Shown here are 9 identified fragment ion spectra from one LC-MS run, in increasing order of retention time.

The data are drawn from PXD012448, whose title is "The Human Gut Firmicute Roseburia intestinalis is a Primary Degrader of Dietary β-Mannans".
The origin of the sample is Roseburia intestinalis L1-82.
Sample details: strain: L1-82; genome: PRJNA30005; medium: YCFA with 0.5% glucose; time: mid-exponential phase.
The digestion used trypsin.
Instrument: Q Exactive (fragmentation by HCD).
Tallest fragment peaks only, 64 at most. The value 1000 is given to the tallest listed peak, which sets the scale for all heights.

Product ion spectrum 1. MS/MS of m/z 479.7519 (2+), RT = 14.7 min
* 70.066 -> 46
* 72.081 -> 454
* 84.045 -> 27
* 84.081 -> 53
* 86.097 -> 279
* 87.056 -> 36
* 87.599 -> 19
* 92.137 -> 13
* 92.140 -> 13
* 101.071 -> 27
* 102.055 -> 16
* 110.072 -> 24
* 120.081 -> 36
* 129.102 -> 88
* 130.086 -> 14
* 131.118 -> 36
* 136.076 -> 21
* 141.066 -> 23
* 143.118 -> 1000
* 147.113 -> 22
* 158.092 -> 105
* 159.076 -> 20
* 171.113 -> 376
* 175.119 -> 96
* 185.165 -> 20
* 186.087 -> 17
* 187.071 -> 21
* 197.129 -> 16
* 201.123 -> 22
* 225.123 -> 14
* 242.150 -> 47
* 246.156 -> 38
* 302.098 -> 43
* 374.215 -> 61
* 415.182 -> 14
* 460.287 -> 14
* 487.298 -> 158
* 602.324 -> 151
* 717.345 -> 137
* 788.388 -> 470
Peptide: AVADDIQAR
Confidence in the match: firm, 99%
Chemical formula: C39H67N13O15; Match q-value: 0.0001; Protein: ABC transporter, solute-binding protein (RIL182_01586, C7G847); Observed mass: 957.489 Da
Ion assignments: 143.118 [a2] | 788.388 [y7] | 72.081 [imm. V] | 171.113 [b2] | 86.097 [imm. L/I] | 487.298 [y4] | 602.324 [y5] | 717.345 [y6] | 158.092 [y1-NH3] | 175.119 [y1] | 374.215 [y3] | 242.150 [b3] | 302.098 [int. ADD] | 246.156 [y2] | 101.071 [imm. Q] | 84.045 [imm. Q-NH3] | 187.071 [int. AD] | 159.076 [int. AD-CO] | 415.182 [int. ADDI]

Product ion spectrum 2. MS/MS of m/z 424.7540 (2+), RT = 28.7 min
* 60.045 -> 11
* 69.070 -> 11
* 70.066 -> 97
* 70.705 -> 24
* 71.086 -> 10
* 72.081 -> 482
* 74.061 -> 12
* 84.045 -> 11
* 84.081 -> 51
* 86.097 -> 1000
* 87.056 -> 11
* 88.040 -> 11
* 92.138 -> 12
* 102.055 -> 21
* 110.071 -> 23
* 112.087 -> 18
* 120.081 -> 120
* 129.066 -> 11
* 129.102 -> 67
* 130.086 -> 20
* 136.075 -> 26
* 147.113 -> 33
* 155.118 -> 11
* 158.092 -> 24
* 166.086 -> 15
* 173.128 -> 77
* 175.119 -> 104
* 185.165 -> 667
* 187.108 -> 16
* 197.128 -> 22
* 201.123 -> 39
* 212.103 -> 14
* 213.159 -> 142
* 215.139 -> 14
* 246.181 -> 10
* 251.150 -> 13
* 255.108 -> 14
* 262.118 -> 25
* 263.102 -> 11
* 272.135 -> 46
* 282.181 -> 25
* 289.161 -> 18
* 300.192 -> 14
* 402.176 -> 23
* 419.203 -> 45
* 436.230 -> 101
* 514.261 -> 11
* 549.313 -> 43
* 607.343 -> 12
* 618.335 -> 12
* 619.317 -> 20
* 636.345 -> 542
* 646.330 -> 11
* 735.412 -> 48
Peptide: LVSIFNR
Confidence in the match: firm, 99%
Chemical formula: C39H65N11O10; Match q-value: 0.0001; Protein: Polysaccharide deacetylase (RIL182_03185, C7G735); Observed mass: 847.493 Da
Ion assignments: 86.097 [imm. L/I] | 185.165 [a2] | 636.345 [y5] | 72.081 [imm. V] | 213.159 [b2] | 120.081 [imm. F] | 175.119 [y1] | 436.230 [y3] | 173.128 [int. SI-CO] | 735.412 [y6] | 272.135 [y2-NH3] | 419.203 [y3-NH3] | 549.313 [y4] | 201.123 [int. SI] | 282.181 [b3-H2O] | 262.118 [int. FN] | 158.092 [y1-NH3] | 619.317 [y5-NH3] | 289.161 [y2] | 112.087 [imm. R-NH3] | 187.108 [int. VS] | 300.192 [b3] | 618.335 [y5-H2O] | 87.056 [imm. N] | 60.045 [imm. S]

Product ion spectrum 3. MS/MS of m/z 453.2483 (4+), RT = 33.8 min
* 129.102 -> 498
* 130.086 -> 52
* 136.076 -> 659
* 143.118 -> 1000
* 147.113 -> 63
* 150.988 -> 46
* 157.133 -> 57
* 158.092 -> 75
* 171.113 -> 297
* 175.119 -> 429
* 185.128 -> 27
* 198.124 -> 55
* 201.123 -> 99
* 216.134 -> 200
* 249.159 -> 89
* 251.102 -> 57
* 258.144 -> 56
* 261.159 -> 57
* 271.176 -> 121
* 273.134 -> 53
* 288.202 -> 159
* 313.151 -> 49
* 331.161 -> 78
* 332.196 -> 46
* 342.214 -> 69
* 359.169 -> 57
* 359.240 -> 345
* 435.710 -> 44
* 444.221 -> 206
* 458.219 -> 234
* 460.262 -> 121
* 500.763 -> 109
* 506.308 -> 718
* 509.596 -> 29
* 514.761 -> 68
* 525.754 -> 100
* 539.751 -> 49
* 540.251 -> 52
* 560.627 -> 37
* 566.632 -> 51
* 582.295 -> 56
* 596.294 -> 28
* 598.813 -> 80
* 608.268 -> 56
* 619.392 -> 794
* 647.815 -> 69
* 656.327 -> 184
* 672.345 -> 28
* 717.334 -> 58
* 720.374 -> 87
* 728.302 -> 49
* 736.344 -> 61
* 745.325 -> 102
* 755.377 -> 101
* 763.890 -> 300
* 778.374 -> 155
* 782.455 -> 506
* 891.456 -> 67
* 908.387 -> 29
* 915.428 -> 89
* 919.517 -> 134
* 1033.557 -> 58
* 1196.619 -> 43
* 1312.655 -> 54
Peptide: LGISKDYNHYLFALR
Confidence in the match: firm, 99%
Chemical formula: C85H128N22O22; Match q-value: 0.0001; Protein: Methyltransferase domain protein (ubiE_1, C7GHK5); Observed mass: 1808.964 Da
Ion assignments: 143.118 [a2] | 619.392 [y5] | 506.308 [y4] | 136.076 [imm. Y] | 782.455 [y6] | 175.119 [y1] | 359.240 [y3] | 763.890 [y12++] | 171.113 [b2] | 216.134 [int. SK] | 656.327 [y10++] | 288.202 [y2] | 919.517 [y7] | 460.262 [y7++] | 271.176 [y2-NH3] | 755.377 [y12-NH3++] | 201.123 [int. IS] | 720.374 [y11++] | 598.813 [y9++] | 331.161 [int. SKD] | 158.092 [y1-NH3] | 342.214 [y3-NH3] | 647.815 [y10-NH3++] | 514.761 [b9++] | 891.456 [b8] | 1033.557 [y8] | 157.133 [int. AL-CO] | 261.159 [int. LF] | 258.144 [int. GIS] | 198.124 [int. SK-H2O] | 313.151 [int. SKD-H2O] | 332.196 [int. LFA] | 1196.619 [y9] | 509.596 [y12+++] | 596.294 [b10++] | 185.128 [int. AL]

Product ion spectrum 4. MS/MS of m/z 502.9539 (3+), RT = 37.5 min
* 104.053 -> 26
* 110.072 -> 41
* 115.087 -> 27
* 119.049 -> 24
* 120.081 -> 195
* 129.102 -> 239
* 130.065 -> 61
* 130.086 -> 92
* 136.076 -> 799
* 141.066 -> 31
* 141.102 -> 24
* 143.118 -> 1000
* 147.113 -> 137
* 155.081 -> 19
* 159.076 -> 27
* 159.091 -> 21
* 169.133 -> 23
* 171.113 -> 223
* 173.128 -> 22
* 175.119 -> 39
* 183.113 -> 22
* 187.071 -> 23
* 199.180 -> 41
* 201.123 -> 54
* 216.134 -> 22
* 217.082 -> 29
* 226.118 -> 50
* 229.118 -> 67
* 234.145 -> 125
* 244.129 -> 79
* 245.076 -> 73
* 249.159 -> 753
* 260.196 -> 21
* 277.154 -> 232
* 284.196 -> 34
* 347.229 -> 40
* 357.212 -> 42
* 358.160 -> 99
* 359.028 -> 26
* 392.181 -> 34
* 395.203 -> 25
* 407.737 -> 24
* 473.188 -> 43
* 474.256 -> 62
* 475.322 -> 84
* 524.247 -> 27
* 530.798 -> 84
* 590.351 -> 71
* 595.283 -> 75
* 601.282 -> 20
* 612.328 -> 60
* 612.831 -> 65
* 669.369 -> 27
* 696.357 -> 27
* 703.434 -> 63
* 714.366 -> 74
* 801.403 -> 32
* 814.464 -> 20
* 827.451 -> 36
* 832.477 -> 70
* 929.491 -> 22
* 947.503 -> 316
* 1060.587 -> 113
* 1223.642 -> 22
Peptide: GIIYIDEIDKISK
Confidence in the match: firm, 99%
Chemical formula: C69H115N15O22; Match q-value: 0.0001; Protein: ATP-dependent Clp protease ATP-binding subunit ClpX (clpX_1, A0A173TBC7); Observed mass: 1505.840 Da
Ion assignments: 143.118 [a2] | 136.076 [imm. Y] | 249.159 [int. IY-CO] | 947.503 [y8] | 129.102 [y1-H2O] | 277.154 [int. IY] | 171.113 [b2] | 147.113 [y1] | 234.145 [y2] | 1060.587 [y9] | 358.160 [int. IDE] | 130.086 [y1-NH3] | 530.798 [y9++] | 475.322 [y4] | 244.129 [int. DK] | 245.076 [int. DE] | 590.351 [y5] | 832.477 [y7] | 229.118 [int. ID] | 612.831 [y10++ M+1] | 703.434 [y6] | 474.256 [y8++] | 612.328 [y10++] | 201.123 [int. IS] | 473.188 [int. DEID] | 357.212 [int. IDK] | 347.229 [y3] | 392.181 [int. YID] | 284.196 [b3] | 217.082 [int. DE-CO] | 407.737 [y7-H2O++] | 183.113 [int. IS-H2O] | 216.134 [y2-H2O] | 1223.642 [y10] | 173.128 [int. IS-CO] | 929.491 [y8-H2O] | 814.464 [y7-H2O]

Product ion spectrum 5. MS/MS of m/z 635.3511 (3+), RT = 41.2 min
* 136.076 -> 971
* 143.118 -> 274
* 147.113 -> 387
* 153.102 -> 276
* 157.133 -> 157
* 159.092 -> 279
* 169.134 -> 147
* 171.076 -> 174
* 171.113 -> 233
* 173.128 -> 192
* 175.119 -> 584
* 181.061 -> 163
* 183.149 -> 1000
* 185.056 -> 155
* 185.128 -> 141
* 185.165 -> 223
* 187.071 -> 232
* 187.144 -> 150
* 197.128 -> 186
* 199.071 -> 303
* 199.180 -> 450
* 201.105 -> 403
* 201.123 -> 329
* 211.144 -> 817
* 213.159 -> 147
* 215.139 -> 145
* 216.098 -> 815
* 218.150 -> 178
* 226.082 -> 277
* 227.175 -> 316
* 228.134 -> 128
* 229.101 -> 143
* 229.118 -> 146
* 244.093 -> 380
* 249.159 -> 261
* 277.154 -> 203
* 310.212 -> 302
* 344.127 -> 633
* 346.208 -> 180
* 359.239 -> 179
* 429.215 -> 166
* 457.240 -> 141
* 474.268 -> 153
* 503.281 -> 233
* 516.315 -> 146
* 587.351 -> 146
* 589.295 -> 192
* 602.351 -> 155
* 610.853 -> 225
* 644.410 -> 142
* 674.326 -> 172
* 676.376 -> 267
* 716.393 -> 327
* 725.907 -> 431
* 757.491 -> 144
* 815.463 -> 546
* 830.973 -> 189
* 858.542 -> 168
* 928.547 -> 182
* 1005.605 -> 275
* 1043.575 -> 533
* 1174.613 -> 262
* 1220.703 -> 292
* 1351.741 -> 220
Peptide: NEPIVMSQFTLKEVIR
Confidence in the match: firm, 99%
Chemical formula: C85H142N22O25S; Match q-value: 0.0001; Protein: Beta sliding clamp (dnaN, C7GCK5); Observed mass: 1903.031 Da
Ion assignments: 216.098 [a2] | 175.119 [y1] | 725.907 [y12++] | 244.093 [b2] | 310.212 [int. PIV] | 1220.703 [y10] | 226.082 [b2-H2O] | 1005.605 [y8] | 676.376 [y11++] | 610.853 [y10++] | 1351.741 [y11] | 830.973 [y14++] | 858.542 [y7] | 516.315 [y4] | 757.491 [y6] | 644.410 [y5]

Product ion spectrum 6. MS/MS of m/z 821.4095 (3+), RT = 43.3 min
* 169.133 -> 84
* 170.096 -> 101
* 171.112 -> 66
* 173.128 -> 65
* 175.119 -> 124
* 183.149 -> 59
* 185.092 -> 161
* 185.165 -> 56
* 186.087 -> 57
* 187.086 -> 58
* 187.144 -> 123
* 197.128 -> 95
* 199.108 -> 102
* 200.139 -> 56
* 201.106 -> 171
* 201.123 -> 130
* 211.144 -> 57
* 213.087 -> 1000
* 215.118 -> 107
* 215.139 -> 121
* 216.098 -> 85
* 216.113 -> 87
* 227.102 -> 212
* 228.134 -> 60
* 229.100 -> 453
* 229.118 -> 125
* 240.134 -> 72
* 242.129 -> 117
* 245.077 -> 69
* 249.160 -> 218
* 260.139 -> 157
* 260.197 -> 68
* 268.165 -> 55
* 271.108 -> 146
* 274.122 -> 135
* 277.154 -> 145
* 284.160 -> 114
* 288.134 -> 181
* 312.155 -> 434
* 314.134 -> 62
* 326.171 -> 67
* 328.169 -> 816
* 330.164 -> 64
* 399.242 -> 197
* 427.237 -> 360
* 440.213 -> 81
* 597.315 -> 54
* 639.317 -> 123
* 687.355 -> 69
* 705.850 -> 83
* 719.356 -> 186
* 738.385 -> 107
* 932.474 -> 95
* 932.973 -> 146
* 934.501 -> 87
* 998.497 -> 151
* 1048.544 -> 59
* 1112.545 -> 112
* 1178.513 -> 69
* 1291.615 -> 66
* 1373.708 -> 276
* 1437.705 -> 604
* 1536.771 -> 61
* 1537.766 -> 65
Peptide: WTPDVPMVVPEVNPEHM[Oxidation]EVIK
Confidence in the match: good, 90%
Chemical formula: C111H172N26O33S2; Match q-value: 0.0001; Protein: Aspartate-semialdehyde dehydrogenase (asd, C7GFF4); Observed mass: 2461.207 Da
Ion assignments: 1437.705 [y12] | 1373.708 [y12-CH4SO] | 719.356 [y12++] | 288.134 [b2] | 260.139 [a2] | 998.497 [y8] | 932.973 [y16++ M+1] | 1112.545 [y9] | 932.474 [y16++] | 934.501 [y8-CH4SO] | 687.355 [y12-CH4SO++] | 260.197 [y2] | 1537.766 [y13 M+1] | 1536.771 [y13] | 1048.544 [y9-CH4SO]

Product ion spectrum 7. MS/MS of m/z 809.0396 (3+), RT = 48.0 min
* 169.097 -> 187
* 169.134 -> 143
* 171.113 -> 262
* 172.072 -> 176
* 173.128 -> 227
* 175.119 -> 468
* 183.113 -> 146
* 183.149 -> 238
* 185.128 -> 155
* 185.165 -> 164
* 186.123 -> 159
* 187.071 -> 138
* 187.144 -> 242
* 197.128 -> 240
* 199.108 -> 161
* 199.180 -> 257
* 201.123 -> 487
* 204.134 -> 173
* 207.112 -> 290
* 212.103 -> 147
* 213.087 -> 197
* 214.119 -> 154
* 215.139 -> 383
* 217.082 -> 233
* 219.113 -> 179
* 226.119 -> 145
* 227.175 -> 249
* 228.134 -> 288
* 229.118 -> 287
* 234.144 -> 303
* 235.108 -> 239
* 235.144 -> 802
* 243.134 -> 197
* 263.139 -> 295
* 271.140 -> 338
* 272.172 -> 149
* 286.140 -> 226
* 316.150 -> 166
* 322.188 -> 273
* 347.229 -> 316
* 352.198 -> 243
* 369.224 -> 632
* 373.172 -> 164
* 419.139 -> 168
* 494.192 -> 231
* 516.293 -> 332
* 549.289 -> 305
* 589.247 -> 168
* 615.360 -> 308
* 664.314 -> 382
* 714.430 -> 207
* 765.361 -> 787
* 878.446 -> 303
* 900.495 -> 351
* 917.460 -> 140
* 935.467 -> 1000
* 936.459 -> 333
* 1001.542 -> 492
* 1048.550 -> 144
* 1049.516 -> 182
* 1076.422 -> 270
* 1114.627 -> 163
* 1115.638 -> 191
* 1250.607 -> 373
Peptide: YVDTDYTM[Oxidation]AVSDLGITDSDLSK
Confidence in the match: firm, 99%
Chemical formula: C103H161N23O42S; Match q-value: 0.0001; Protein: ABC transporter, solute-binding protein (RIL182_00839, A0AAQ2Z6A5); Observed mass: 2424.097 Da
Ion assignments: 935.467 [y9] | 235.144 [a2] | 765.361 [y7] | 664.314 [y6] | 1250.607 [y12] | 347.229 [y3] | 549.289 [y5] | 878.446 [y8] | 234.144 [y2] | 263.139 [b2] | 1076.422 [b9] | 286.140 [int. DLG] | 419.139 [int. TDSD] | 316.150 [int. VDT] | 373.172 [int. AVSD] | 1048.550 [y10] | 917.460 [y9-H2O]

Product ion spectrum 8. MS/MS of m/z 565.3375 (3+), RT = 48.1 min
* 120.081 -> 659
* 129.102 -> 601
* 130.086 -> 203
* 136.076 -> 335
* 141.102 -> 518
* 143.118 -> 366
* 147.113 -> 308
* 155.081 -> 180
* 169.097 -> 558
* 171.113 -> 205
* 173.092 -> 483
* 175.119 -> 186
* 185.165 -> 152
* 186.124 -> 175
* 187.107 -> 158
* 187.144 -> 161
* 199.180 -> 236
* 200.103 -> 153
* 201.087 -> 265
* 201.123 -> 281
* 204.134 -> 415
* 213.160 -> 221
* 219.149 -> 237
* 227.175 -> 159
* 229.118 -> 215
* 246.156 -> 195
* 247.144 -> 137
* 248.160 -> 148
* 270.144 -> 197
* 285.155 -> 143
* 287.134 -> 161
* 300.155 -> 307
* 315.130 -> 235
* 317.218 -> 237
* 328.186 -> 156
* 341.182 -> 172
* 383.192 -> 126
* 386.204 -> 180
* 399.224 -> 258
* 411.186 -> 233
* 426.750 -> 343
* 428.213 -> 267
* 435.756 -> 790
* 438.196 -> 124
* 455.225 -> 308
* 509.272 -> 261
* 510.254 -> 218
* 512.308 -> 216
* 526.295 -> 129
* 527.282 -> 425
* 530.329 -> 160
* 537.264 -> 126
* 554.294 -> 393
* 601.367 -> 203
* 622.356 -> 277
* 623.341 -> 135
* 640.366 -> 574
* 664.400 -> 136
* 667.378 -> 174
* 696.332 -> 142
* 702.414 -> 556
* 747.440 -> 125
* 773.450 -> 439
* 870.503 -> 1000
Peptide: QADLVLLAPATANVIGK
Confidence in the match: firm, 99%
Chemical formula: C76H132N20O23; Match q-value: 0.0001; Protein: Coenzyme A biosynthesis bifunctional protein CoaBC (coaBC, C7G6R9); Observed mass: 1692.991 Da
Ion assignments: 870.503 [y9] | 435.756 [y9++] | 129.102 [y1-H2O] | 640.366 [b6] | 169.097 [int. AP] | 702.414 [y7] | 141.102 [int. AP-CO] | 173.092 [int. AT] | 773.450 [y8] | 527.282 [b5] | 204.134 [y2] | 554.294 [int. PATANV] | 143.118 [int. IG-CO] | 426.750 [y9-H2O++] | 147.113 [y1] | 455.225 [int. PATAN] | 300.155 [int. ADL] | 201.123 [int. DL-CO] | 622.356 [b6-H2O] | 428.213 [b4] | 509.272 [b5-H2O] | 399.224 [int. ADLV] | 317.218 [y3] | 199.180 [int. LL-CO] | 315.130 [b3] | 411.186 [b4-NH3] | 213.160 [int. LV] | 510.254 [b5-NH3] | 229.118 [int. DL] | 171.113 [int. IG] | 601.367 [y6] | 130.086 [y1-NH3] | 270.144 [int. PAT] | 386.204 [int. TANV] | 155.081 [int. AT-H2O] | 186.124 [y2-H2O] | 341.182 [int. APAT] | 287.134 [a3] | 530.329 [y5] | 227.175 [int. LL] | 187.107 [y2-NH3] | 328.186 [int. DLV] | 200.103 [b2] | 185.165 [int. LV-CO] | 285.155 [int. ANV] | 623.341 [b6-NH3]

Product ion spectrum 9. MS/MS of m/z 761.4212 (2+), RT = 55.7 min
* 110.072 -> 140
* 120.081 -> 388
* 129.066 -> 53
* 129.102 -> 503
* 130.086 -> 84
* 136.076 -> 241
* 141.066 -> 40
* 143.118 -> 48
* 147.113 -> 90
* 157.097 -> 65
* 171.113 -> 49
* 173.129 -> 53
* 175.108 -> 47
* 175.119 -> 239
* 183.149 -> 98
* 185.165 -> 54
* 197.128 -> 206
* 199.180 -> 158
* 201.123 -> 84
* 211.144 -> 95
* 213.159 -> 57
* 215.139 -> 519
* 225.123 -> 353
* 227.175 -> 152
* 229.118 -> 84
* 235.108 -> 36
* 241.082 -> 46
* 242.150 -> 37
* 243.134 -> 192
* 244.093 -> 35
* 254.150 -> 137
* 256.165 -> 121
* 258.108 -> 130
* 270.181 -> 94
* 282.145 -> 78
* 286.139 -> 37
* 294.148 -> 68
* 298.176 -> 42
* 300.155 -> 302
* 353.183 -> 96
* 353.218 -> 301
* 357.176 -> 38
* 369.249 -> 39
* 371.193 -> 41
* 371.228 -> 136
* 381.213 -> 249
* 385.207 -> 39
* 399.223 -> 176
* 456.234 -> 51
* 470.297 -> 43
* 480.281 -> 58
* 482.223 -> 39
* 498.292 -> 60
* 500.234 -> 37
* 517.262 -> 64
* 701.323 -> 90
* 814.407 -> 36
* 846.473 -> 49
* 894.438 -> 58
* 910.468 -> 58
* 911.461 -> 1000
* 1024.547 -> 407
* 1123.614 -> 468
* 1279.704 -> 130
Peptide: ELGVVLPISFYER
Confidence in the match: firm, 99%
Chemical formula: C72H112N16O20; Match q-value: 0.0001; Protein: N-carbamoyl-D-amino acid hydrolase (aguB, C7GAK0); Observed mass: 1520.828 Da
Ion assignments: 911.461 [y7] | 215.139 [a2] | 129.102 [int. GV-CO] | 1123.614 [y9] | 1024.547 [y8] | 120.081 [imm. F] | 225.123 [b2-H2O] | 300.155 [b3] | 381.213 [b4-H2O] | 136.076 [imm. Y] | 175.119 [y1] | 243.134 [b2] | 399.223 [b4] | 371.228 [a4] | 1279.704 [y11] | 256.165 [int. GVV] | 183.149 [int. LP-CO] | 211.144 [int. LP] | 270.181 [int. LGV] | 701.323 [y5] | 201.123 [int. IS] | 282.145 [b3-H2O] | 157.097 [int. GV] | 498.292 [b5] | 480.281 [b5-H2O] | 894.438 [y7-NH3] | 213.159 [int. VL] | 185.165 [int. VL-CO] | 173.129 [int. IS-CO] | 456.234 [y7++] | 171.113 [int. LG] | 143.118 [int. LG-CO] | 470.297 [a5] | 298.176 [int. PIS] | 369.249 [int. LGVV] | 814.407 [y6] | 235.108 [int. SF]